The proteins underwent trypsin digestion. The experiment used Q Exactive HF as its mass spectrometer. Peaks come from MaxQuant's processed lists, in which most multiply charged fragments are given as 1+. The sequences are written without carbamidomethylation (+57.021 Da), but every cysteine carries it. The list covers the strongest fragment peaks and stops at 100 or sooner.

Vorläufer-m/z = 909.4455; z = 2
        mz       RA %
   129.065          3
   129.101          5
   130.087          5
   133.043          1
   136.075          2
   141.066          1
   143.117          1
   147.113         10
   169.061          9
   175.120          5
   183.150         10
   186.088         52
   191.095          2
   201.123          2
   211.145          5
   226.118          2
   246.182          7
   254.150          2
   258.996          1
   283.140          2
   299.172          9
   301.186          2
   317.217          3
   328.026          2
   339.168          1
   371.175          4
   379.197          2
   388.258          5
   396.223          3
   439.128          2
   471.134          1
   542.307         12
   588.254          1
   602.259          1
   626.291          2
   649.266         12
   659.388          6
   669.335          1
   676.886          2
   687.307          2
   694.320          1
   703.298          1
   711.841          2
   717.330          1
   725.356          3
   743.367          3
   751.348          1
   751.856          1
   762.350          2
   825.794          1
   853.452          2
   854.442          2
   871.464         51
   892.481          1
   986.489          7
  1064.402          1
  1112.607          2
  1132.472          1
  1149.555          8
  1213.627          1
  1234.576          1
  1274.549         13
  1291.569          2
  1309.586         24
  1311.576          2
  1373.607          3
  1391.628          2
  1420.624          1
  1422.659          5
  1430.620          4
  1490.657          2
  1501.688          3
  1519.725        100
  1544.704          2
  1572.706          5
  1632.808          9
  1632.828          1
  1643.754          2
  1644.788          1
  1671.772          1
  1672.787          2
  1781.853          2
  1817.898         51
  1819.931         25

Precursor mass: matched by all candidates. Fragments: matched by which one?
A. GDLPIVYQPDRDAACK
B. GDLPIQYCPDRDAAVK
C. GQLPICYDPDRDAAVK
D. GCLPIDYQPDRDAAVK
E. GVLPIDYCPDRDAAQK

GQLPICYDPDRDAAVK, option C. The number of matched b and y ions is 2 for A, 11 for B, 22 for C, 11 for D and 2 for E.

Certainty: very high
Annotated peaks: 1519.725 [y13], 186.088 [b2], 871.464 [y8], 1817.898 [precursor], 1309.586 [y11], 649.266 [PICYD internal], 183.150 [LP-CO internal], 147.113 [y1], 299.172 [b3], 1632.808 [y14], 169.061 [b2-NH3], 1149.555 [y10], 246.182 [y2], 986.489 [y9], 659.388 [y6], 1422.659 [y12], 130.087 [y1-NH3], 129.101 [y1-H2O], 211.145 [LP internal], 1572.706 [b14], 388.258 [y4], 371.175 [PIC internal], 1430.620 [b12], 1501.688 [b13], 396.223 [b4], 317.217 [y3], 379.197 [b4-NH3], 439.128 [CYD internal], 1291.569 [y11-H2O], 626.291 [PDRDAA internal], 1672.787 [b15 13C], 854.442 [y8-NH3], 711.841 [y12++], 853.452 [y8-H2O], 136.075 [immonium Y], 1671.772 [b15], 133.043 [immonium C(cam)], 751.856 [y13-NH3++], 751.348 [b13++], 669.335 [b6]